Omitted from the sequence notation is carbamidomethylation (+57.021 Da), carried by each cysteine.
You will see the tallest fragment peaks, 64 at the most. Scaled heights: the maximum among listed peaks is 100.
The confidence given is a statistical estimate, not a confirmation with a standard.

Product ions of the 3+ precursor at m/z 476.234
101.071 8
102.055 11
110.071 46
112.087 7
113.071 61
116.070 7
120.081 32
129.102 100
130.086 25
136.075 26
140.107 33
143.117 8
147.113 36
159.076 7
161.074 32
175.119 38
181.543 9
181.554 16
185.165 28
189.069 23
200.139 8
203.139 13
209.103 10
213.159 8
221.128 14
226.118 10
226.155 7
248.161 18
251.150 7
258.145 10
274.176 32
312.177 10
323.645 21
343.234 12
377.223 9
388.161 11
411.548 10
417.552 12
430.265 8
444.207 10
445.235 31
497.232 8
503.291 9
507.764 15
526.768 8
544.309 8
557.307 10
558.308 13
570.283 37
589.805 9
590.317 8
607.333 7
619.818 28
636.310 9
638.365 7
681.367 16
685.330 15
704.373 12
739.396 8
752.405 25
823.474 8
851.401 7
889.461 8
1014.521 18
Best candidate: GMVSYHAHNSPVK 0.99
PTMs: none | Molecular formula: C62H95N19O18S | Monoisotopic mass: 1425.6823 Da | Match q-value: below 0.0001 | Species: Homo sapiens
Peak labels: 147.11 y1, 343.23 y3, 430.27 y4, 544.31 y5, 681.37 y6, 752.41 y7, 889.46 y8, 445.24 y8 2+, 526.77 y9 2+, 570.28 y10 2+, 619.82 y11 2+, 189.07 b2, 129.10 y1-H2O, 130.09 y1-NH3, 161.07 a2, 388.16 internal SYH, 110.07 immonium H, 136.08 immonium Y

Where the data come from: The study's record names Escherichia coli and Homo sapiens. The sample: strain: A549; material: cells; treatment: 4% formaldehyde fixation; dose: 1 mM labeling reagent; time: 30 min labeling; medium: Ham's F-12K with 10% FBS. Enzymatic digestion was performed using trypsin. Instrument = Orbitrap Eclipse; fragmentation = HCD.